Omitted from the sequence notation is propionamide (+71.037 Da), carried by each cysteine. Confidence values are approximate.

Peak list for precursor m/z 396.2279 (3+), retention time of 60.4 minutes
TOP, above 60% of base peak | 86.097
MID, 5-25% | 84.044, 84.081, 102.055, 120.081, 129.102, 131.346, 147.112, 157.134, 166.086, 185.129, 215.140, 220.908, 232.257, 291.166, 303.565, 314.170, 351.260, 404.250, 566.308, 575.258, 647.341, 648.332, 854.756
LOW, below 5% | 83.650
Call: AIEILGGELGSK
Confidence in the match: 99%
Not ruled out: -
Modifications: none | Elemental formula: C52H91N13O18 | Bonds covered: 6 of 11 | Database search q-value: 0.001 | Organism: Bos taurus | Residues whose order the peaks leave open: A1-I2, G6-E8, G10-S11
What each peak is: 84.044 is Imm-E-H2O, 84.081 is Imm-K-NH3, 86.097 is Imm-L/I, 102.055 is Imm-E, 129.102 is y1-H2O, 147.112 is y1, 157.134 is a2, 185.129 is b2, 291.166 is y3, 314.170 is b3, 404.250 is y4, 647.341 is y7

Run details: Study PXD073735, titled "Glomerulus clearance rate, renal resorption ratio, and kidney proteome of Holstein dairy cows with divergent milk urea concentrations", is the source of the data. The biological source of the sample is Bos taurus. Experimental condition: strain: German Holstein; material: kidney cortex and medulla; medium: total mixed ration, 15% crude protein. The proteins were cleaved with trypsin. The data come from Q Exactive HF.